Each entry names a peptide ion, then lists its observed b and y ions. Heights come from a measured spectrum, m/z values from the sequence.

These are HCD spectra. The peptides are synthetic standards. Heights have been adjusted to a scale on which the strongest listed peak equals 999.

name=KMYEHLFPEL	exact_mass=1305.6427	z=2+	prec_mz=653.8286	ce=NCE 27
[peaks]
Masse 132.102 Int. 29 <y1+>
Masse 260.143 Int. 12 <b2+>
Masse 261.145 Int. 32 <y2+>
Masse 345.157 Int. 11 <b5++>
Masse 358.197 Int. 957 <y3+>
Masse 401.699 Int. 33 <b6++>
Masse 423.206 Int. 10 <b3+>
Masse 475.234 Int. 76 <b7++>
Masse 505.266 Int. 156 <y4+>
Masse 523.760 Int. 95 <b8++>
Masse 524.261 Int. 36 <y8++>
Masse 552.249 Int. 26 <b4+>
Masse 588.281 Int. 300 <b9++>
Masse 689.308 Int. 89 <b5+>
Masse 755.409 Int. 34 <y6+>
Masse 802.392 Int. 219 <b6+>
Masse 884.451 Int. 14 <y7+>
Masse 949.460 Int. 999 <b7+>
Masse 1047.515 Int. 63 <y8+>
Masse 1175.555 Int. 47 <b9+>
Masse 1178.555 Int. 55 <y9+>
//

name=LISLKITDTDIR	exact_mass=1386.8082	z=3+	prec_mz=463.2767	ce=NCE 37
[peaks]
Masse 175.119 Int. 133 <y1+>
Masse 227.175 Int. 58 <b2+>
Masse 288.203 Int. 999 <y2+>
Masse 314.207 Int. 12 <b3+>
Masse 403.230 Int. 29 <y3+>
Masse 481.269 Int. 63 <y8++>
Masse 504.278 Int. 175 <y4+>
Masse 537.811 Int. 6 <y9++>
Masse 555.386 Int. 18 <b5+>
Masse 581.327 Int. 20 <y10++>
Masse 619.305 Int. 77 <y5+>
Masse 637.869 Int. 7 <y11++>
Masse 668.471 Int. 1 <b6+>
Masse 720.352 Int. 411 <y6+>
Masse 833.436 Int. 358 <y7+>
Masse 961.531 Int. 99 <y8+>
Masse 1074.615 Int. 6 <y9+>
Masse 1161.647 Int. 2 <y10+>
//

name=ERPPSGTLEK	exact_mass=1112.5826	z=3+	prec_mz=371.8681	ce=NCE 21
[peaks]
Masse 147.113 Int. 183 <y1+>
Masse 195.123 Int. 52 <y3++>
Masse 240.632 Int. 48 <b4++>
Masse 245.647 Int. 159 <y4++>
Masse 274.158 Int. 67 <y5++>
Masse 276.155 Int. 210 <y2+>
Masse 284.148 Int. 20 <b5++>
Masse 286.151 Int. 159 <b2+>
Masse 312.659 Int. 11 <b6++>
Masse 363.182 Int. 14 <b7++>
Masse 366.200 Int. 423 <y7++>
Masse 383.204 Int. 349 <b3+>
Masse 389.239 Int. 521 <y3+>
Masse 414.727 Int. 150 <y8++>
Masse 490.287 Int. 319 <y4+>
Masse 492.777 Int. 69 <y9++>
Masse 547.309 Int. 999 <y5+>
Masse 567.289 Int. 85 <b5+>
Masse 624.310 Int. 77 <b6+>
Masse 634.341 Int. 433 <y6+>
Masse 725.358 Int. 34 <b7+>
Masse 731.393 Int. 37 <y7+>
//

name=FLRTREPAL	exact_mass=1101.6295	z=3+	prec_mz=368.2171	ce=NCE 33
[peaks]
Masse 132.102 Int. 720 <y1+>
Masse 203.139 Int. 27 <y2+>
Masse 261.160 Int. 49 <b2+>
Masse 337.708 Int. 475 <b5++>
Masse 402.230 Int. 978 <b6++>
Masse 417.261 Int. 41 <b3+>
Masse 421.746 Int. 128 <y7++>
Masse 450.756 Int. 999 <b7++>
Masse 478.288 Int. 242 <y8++>
Masse 486.275 Int. 500 <b8++>
Masse 518.309 Int. 37 <b4+>
Masse 674.410 Int. 45 <b5+>
Masse 900.505 Int. 120 <b7+>
//

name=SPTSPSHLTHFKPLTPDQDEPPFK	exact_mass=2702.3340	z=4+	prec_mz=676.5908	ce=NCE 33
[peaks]
Masse 147.113 Int. 128 <y1+>
Masse 185.092 Int. 472 <b2+>
Masse 244.647 Int. 14 <y4++>
Masse 286.140 Int. 121 <b3+>
Masse 294.181 Int. 120 <y2+>
Masse 347.661 Int. 26 <b7++>
Masse 373.172 Int. 76 <b4+>
Masse 391.234 Int. 65 <y3+>
Masse 404.203 Int. 11 <b8++>
Masse 430.711 Int. 12 <y7++>
Masse 454.727 Int. 9 <b9++>
Masse 488.287 Int. 999 <y4+>
Masse 536.751 Int. 546 <y9++>
Masse 544.623 Int. 17 <b15+++>
Masse 587.275 Int. 70 <y10++>
Masse 596.791 Int. 21 <b11++>
Masse 599.305 Int. 135 <y15+++>
Masse 615.316 Int. 22 <b17+++>
Masse 617.329 Int. 257 <y5+>
Masse 643.817 Int. 29 <y11++>
Masse 660.838 Int. 28 <b12++>
Masse 692.343 Int. 96 <y12++>
Masse 694.315 Int. 25 <b7+>
Masse 696.345 Int. 36 <b19+++>
Masse 709.365 Int. 17 <b13++>
Masse 716.369 Int. 51 <y18+++>
Masse 732.356 Int. 165 <y6+>
Masse 739.359 Int. 14 <b20+++>
Masse 745.380 Int. 21 <y19+++>
Masse 756.391 Int. 26 <y13++>
Masse 765.907 Int. 17 <b14++>
Masse 771.710 Int. 55 <b21+++>
Masse 777.730 Int. 121 <y20+++>
Masse 806.741 Int. 78 <y21+++>
Masse 816.431 Int. 88 <b15++>
Masse 829.925 Int. 18 <y14++>
Masse 840.424 Int. 83 <y22+++>
Masse 860.415 Int. 136 <y7+>
Masse 898.454 Int. 29 <y15++>
Masse 908.447 Int. 36 <b9+>
Masse 922.471 Int. 46 <b17++>
Masse 948.978 Int. 34 <y16++>
Masse 975.442 Int. 133 <y8+>
Masse 1005.520 Int. 19 <y17++>
Masse 1045.506 Int. 23 <b10+>
Masse 1072.495 Int. 363 <y9+>
Masse 1108.535 Int. 17 <b20++>
Masse 1166.092 Int. 15 <y20++>
Masse 1173.542 Int. 66 <y10+>
Masse 1192.575 Int. 17 <b11+>
Masse 1209.608 Int. 14 <y21++>
Masse 1286.626 Int. 17 <y11+>
Masse 1320.670 Int. 13 <b12+>
Masse 1383.679 Int. 98 <y12+>
//

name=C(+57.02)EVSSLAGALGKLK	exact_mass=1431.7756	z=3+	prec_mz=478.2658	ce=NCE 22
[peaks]
Masse 147.113 Int. 119 <y1+>
Masse 260.197 Int. 48 <y2+>
Masse 279.702 Int. 94 <y5++>
Masse 290.081 Int. 319 <b2+>
Masse 315.221 Int. 81 <y6++>
Masse 343.732 Int. 388 <y7++>
Masse 379.250 Int. 370 <y8++>
Masse 388.292 Int. 13 <y3+>
Masse 389.149 Int. 124 <b3+>
Masse 435.792 Int. 46 <y9++>
Masse 445.313 Int. 544 <y4+>
Masse 476.181 Int. 14 <b4+>
Masse 479.308 Int. 114 <y10++>
Masse 522.824 Int. 572 <y11++>
Masse 558.397 Int. 377 <y5+>
Masse 563.213 Int. 123 <b5+>
Masse 572.358 Int. 999 <y12++>
Masse 587.300 Int. 39 <b12++>
Masse 629.434 Int. 83 <y6+>
Masse 636.880 Int. 182 <y13++>
Masse 643.842 Int. 40 <b13++>
Masse 676.297 Int. 192 <b6+>
Masse 686.456 Int. 585 <y7+>
Masse 747.334 Int. 42 <b7+>
Masse 757.493 Int. 223 <y8+>
Masse 804.356 Int. 126 <b8+>
Masse 875.393 Int. 121 <b9+>
Masse 957.609 Int. 17 <y10+>
//

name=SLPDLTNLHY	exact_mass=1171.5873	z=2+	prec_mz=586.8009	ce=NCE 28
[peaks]
Masse 182.081 Int. 7 <y1+>
Masse 201.123 Int. 58 <b2+>
Masse 298.176 Int. 4 <b3+>
Masse 319.140 Int. 27 <y2+>
Masse 380.703 Int. 1 <y6++>
Masse 413.203 Int. 2 <b4+>
Masse 432.224 Int. 8 <y3+>
Masse 486.743 Int. 999 <y8++>
Masse 526.287 Int. 2 <b5+>
Masse 543.285 Int. 7 <y9++>
Masse 546.267 Int. 16 <y4+>
Masse 647.315 Int. 42 <y5+>
Masse 760.399 Int. 50 <y6+>
Masse 875.426 Int. 47 <y7+>
Masse 972.479 Int. 152 <y8+>
//

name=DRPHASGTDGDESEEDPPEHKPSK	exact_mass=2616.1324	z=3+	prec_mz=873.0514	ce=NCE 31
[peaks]
Masse 234.145 Int. 56 <y2+>
Masse 272.135 Int. 64 <b2+>
Masse 331.198 Int. 210 <y3+>
Masse 411.727 Int. 98 <y7++>
Masse 459.293 Int. 86 <y4+>
Masse 460.253 Int. 999 <y8++>
Masse 469.210 Int. 65 <b9++>
Masse 506.247 Int. 60 <b4+>
Masse 555.234 Int. 161 <b11++>
Masse 577.284 Int. 48 <b5+>
Masse 596.352 Int. 50 <y5+>
Masse 619.755 Int. 145 <b12++>
Masse 663.271 Int. 60 <b13++>
Masse 727.793 Int. 53 <b14++>
Masse 822.447 Int. 132 <y7+>
Masse 849.827 Int. 205 <b16++>
Masse 919.500 Int. 515 <y8+>
Masse 937.412 Int. 184 <b9+>
Masse 1034.526 Int. 65 <y9+>
Masse 1109.461 Int. 118 <b11+>
Masse 1143.978 Int. 88 <b21++>
Masse 1238.503 Int. 75 <b12+>
Masse 1698.647 Int. 342 <b16+>
//

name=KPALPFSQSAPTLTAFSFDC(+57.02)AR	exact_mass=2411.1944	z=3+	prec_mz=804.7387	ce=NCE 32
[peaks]
Masse 175.119 Int. 154 <y1+>
Masse 226.155 Int. 81 <b2+>
Masse 246.156 Int. 62 <y2+>
Masse 297.192 Int. 61 <b3+>
Masse 334.645 Int. 6 <y5++>
Masse 371.218 Int. 16 <b7++>
Masse 406.187 Int. 575 <y3+>
Masse 410.276 Int. 576 <b4+>
Masse 435.248 Int. 12 <b8++>
Masse 451.695 Int. 38 <y7++>
Masse 478.764 Int. 70 <b9++>
Masse 507.329 Int. 48 <b5+>
Masse 514.282 Int. 64 <b10++>
Masse 521.214 Int. 228 <y4+>
Masse 562.809 Int. 34 <b11++>
Masse 613.332 Int. 91 <b12++>
Masse 654.397 Int. 92 <b6+>
Masse 668.282 Int. 417 <y5+>
Masse 669.874 Int. 20 <b13++>
Masse 693.330 Int. 79 <y12++>
Masse 720.398 Int. 47 <b14++>
Masse 741.429 Int. 78 <b7+>
Masse 755.314 Int. 855 <y6+>
Masse 755.917 Int. 18 <b15++>
Masse 829.451 Int. 9 <b16++>
Masse 869.488 Int. 79 <b8+>
Masse 902.383 Int. 999 <y7+>
Masse 956.520 Int. 92 <b9+>
Masse 973.420 Int. 539 <y8+>
Masse 1027.557 Int. 530 <b10+>
Masse 1074.467 Int. 558 <y9+>
Masse 1187.551 Int. 117 <y10+>
Masse 1225.658 Int. 71 <b12+>
Masse 1288.599 Int. 65 <y11+>
Masse 1338.742 Int. 37 <b13+>
Masse 1385.652 Int. 241 <y12+>
Masse 1439.789 Int. 14 <b14+>
Masse 1510.826 Int. 11 <b15+>
//

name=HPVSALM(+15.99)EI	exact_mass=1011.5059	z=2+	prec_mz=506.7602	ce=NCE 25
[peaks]
Masse 132.102 Int. 471 <y1+>
Masse 235.119 Int. 108 <b2+>
Masse 261.145 Int. 180 <y2+>
Masse 303.174 Int. 113 <b6++>
Masse 376.692 Int. 797 <b7++>
Masse 408.180 Int. 190 <y3+>
Masse 441.213 Int. 266 <b8++>
Masse 492.257 Int. 143 <b5+>
Masse 605.341 Int. 999 <b6+>
Masse 752.376 Int. 851 <b7+>
Masse 881.419 Int. 648 <b8+>
//

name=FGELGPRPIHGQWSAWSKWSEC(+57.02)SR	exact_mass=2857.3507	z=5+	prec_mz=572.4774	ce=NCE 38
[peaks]
Masse 175.119 Int. 131 <y1+>
Masse 205.097 Int. 182 <b2+>
Masse 262.151 Int. 70 <y2+>
Masse 334.140 Int. 75 <b3+>
Masse 368.870 Int. 12 <b10+++>
Masse 422.182 Int. 225 <y3+>
Masse 476.719 Int. 76 <y7++>
Masse 520.235 Int. 53 <y8++>
Masse 551.224 Int. 204 <y4+>
Masse 581.312 Int. 27 <b11++>
Masse 613.275 Int. 55 <y9++>
Masse 638.256 Int. 999 <y5+>
Masse 645.341 Int. 71 <b12++>
Masse 648.793 Int. 40 <y10++>
Masse 692.309 Int. 89 <y11++>
Masse 738.381 Int. 27 <b13++>
Masse 757.399 Int. 25 <b7+>
Masse 785.349 Int. 56 <y12++>
Masse 804.719 Int. 22 <y20+++>
Masse 824.336 Int. 909 <y6+>
Masse 877.889 Int. 23 <y14++>
Masse 952.431 Int. 131 <y7+>
Masse 967.536 Int. 40 <b9+>
Masse 1039.463 Int. 167 <y8+>
Masse 1104.595 Int. 16 <b10+>
Masse 1225.542 Int. 70 <y9+>
Masse 1296.579 Int. 27 <y10+>
Masse 1383.611 Int. 35 <y11+>
//

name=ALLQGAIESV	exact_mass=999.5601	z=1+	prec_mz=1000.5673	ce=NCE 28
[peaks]
Masse 118.086 Int. 10 <y1+>
Masse 185.128 Int. 130 <b2+>
Masse 205.118 Int. 20 <y2+>
Masse 298.213 Int. 155 <b3+>
Masse 334.161 Int. 71 <y3+>
Masse 426.271 Int. 538 <b4+>
Masse 447.245 Int. 35 <y4+>
Masse 483.293 Int. 257 <b5+>
Masse 518.282 Int. 16 <y5+>
Masse 554.330 Int. 999 <b6+>
Masse 575.304 Int. 78 <y6+>
Masse 667.414 Int. 396 <b7+>
Masse 703.362 Int. 164 <y7+>
Masse 796.456 Int. 226 <b8+>
Masse 816.446 Int. 104 <y8+>
Masse 883.488 Int. 95 <b9+>
//